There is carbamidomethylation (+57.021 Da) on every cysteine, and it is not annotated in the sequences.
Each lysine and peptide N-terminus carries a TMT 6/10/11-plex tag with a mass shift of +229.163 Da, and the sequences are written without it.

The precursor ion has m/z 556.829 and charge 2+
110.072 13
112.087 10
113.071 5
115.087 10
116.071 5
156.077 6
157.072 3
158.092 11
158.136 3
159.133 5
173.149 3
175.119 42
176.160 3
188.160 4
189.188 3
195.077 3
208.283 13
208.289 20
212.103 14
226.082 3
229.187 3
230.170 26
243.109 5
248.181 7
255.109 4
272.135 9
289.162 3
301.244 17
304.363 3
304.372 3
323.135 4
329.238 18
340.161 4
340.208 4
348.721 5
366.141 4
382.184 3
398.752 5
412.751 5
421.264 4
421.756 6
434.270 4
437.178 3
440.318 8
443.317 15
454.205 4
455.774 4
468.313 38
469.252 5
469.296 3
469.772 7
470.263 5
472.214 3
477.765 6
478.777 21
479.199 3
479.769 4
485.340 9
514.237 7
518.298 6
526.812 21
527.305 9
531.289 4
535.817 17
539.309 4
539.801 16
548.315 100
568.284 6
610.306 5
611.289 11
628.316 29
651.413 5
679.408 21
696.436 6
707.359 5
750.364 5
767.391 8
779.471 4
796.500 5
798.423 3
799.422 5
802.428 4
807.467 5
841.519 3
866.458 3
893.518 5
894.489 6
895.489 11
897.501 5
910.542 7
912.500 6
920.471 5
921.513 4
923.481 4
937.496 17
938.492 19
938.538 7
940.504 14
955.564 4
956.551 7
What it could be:
1. VRPNQNR - 90%
PTMs: only the fixed ones
Formula: C43[13C]4H82N17[15N]O13
Share of listed intensity explained: 48%
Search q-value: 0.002
Protein's organism: Homo sapiens
Measured neutral mass: 1111.643 Da
Order not shown by the fragments: P3-N4
Assigned peaks: 175.119 (y1), 289.162 (y2), 628.316 (y5), 329.238 (b1), 485.340 (b2), 696.436 (b4), 348.721 (b4^2), 412.751 (b5^2), 938.538 (b6), 469.772 (b6^2), 158.092 (y1-17), 272.135 (y2-17), 514.237 (y4-17), 611.289 (y5-17), 767.391 (y6-17), 468.313 (b2-17), 679.408 (b4-17), 340.208 (b4-17^2), 807.467 (b5-17), 921.513 (b6-17), 301.244 (a1), 910.542 (a6), 548.315 (p-17^2), 212.103 (int(PN)), 243.109 (int(NQ)), 340.161 (int(PNQ)), 454.205 (int(PNQN)), 112.087 (immonium R-17), 230.170 (cleaved tag)

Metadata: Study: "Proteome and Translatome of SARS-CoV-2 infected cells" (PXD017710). Sample origin: Homo sapiens. Recorded for this sample: run type: fraction series; material: cells; fraction: 5. The proteins had been digested by trypsin. Spectra were acquired by HCD fragmentation; the instrument was Q Exactive HF.